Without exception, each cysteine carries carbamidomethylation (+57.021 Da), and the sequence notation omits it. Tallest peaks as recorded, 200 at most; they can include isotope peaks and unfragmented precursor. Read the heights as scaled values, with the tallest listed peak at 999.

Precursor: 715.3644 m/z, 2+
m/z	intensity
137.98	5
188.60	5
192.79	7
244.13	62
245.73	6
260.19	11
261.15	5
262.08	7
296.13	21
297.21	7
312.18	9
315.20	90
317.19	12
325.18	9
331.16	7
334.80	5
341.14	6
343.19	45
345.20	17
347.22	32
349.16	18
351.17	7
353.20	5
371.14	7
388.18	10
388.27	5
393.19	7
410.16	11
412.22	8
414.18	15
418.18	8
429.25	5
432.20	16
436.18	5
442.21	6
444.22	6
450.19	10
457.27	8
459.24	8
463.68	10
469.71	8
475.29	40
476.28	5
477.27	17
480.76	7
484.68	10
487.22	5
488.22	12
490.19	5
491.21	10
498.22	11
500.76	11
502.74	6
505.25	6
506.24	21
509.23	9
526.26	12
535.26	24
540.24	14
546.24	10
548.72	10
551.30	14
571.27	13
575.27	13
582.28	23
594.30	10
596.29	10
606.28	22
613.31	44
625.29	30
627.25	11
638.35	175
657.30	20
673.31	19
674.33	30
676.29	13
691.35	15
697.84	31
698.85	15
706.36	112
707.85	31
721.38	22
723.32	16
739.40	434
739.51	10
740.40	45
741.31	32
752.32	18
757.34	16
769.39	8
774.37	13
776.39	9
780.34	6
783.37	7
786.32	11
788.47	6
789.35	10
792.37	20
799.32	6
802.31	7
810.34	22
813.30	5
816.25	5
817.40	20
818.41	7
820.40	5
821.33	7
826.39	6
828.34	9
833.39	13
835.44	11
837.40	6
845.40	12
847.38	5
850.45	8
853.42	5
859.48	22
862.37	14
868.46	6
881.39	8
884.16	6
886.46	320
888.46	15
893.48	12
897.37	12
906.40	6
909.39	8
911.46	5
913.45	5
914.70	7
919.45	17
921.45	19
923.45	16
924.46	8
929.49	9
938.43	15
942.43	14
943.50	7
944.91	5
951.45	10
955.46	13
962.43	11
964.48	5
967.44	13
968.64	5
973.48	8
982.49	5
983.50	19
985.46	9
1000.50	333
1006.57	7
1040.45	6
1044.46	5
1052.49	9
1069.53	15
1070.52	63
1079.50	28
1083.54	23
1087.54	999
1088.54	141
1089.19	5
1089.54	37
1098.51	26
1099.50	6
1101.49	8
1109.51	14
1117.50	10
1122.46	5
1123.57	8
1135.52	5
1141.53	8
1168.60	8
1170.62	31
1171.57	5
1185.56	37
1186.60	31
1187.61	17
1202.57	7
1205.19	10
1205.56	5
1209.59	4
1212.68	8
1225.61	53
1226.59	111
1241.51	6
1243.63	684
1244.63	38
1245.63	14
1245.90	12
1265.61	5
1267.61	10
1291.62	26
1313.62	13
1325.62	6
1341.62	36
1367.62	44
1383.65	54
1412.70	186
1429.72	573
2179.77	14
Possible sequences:
1. SVGVSNFTYQSLK | secure
Mods: none; Formula: C64H100N16O21; Calculated mass: 1428.7249 Da; Intensity explained: 70%; Bond coverage: 9 of 12; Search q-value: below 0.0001; Protein match: NADP-dependent oxidoreductase domain-containing protein (PDIGIT_LOCUS5697, A0A9W4UC70); Protein positions: 164-176; Neutral mass: 1428.714 Da; Order taken from the database: S1-V2, S11-K13
Explained peaks:
244.13 → b3+
315.20 → a4+
325.18 → b4-H2O+
343.19 → b4+
347.22 → y3+
412.22 → b5-H2O+
450.19 → internal-SNFT
475.29 → y4+
500.76 → y8++
526.26 → b6-H2O+
535.26 → y9-H2O++
540.24 → internal-FTYQ
613.31 → y11-H2O++
638.35 → y5+
691.35 → b7+
706.36 → precursor-H2O++
721.38 → y6-H2O+
739.40 → y6+
740.40 → y6+ iso1
774.37 → b8-H2O+
868.46 → y7-H2O+
886.46 → y7+
938.43 → b9-NH3+
955.46 → b9+
982.49 → y8-H2O+
1000.50 → y8+
1069.53 → y9-H2O+
1070.52 → y9-NH3+
1087.54 → y9+
1088.54 → y9+ iso1
1089.54 → y9+ iso2
1168.60 → y10-H2O+
1186.60 → y10+
1187.61 → y10+ iso1
1225.61 → y11-H2O+
1226.59 → y11-NH3+
1243.63 → y11+
1244.63 → y11+ iso1
1245.63 → y11+ iso2
1265.61 → b12-H2O+
1429.72 → precursor+

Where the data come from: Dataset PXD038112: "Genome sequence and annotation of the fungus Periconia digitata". Sample: Periconia digitata. Recorded for this sample: strain: Y3 (CNCM I-4278); material: mycelium. Proteins were subjected to digestion with trypsin. Acquisition instrument: timsTOF Pro.